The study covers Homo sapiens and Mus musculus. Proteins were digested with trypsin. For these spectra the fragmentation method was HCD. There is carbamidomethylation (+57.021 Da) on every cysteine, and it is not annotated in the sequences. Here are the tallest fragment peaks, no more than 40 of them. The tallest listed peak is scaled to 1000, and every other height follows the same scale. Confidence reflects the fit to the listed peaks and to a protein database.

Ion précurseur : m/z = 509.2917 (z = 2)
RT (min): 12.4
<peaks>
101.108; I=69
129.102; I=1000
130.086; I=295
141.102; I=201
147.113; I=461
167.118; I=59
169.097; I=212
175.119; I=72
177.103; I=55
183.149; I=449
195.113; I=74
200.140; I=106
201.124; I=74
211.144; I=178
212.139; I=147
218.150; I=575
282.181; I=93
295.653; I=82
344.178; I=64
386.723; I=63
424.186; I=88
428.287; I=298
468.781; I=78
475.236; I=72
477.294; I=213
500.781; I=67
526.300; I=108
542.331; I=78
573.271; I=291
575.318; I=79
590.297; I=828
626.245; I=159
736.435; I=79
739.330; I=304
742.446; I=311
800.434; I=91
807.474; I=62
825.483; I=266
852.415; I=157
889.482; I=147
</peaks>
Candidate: KM(ox)SLNPIAK (firm, 99%)
Mods: oxidation on M2
Chemical formula: C44H80N12O13S
Share of listed intensity explained: 79%
Protein match: Rho GTPase-activating protein 36 (ARHGAP36, Q6ZRI8)
Order taken from the database: S3-L4
Assigned peaks:
m/z 147.11: y1
m/z 218.15: y2
m/z 428.29: y4
m/z 542.33: y5
m/z 742.45: y7
m/z 889.48: y8
m/z 590.30: b5
m/z 295.65: b5++
m/z 344.18: b6++
m/z 800.43: b7
m/z 129.10: y1-H2O
m/z 130.09: y1-NH3
m/z 200.14: y2-H2O
m/z 201.12: y2-NH3
m/z 825.48: y8-CH4SO
m/z 212.14: b2-CH4SO
m/z 526.30: b5-CH4SO
m/z 573.27: b5-NH3
m/z 736.44: b7-CH4SO
m/z 807.47: b8-CH4SO
m/z 101.11: a1
m/z 477.29: parent-CH4SO++
m/z 500.78: parent-NH3++
m/z 183.15: int PI-CO
m/z 211.14: int PI
m/z 282.18: int PIA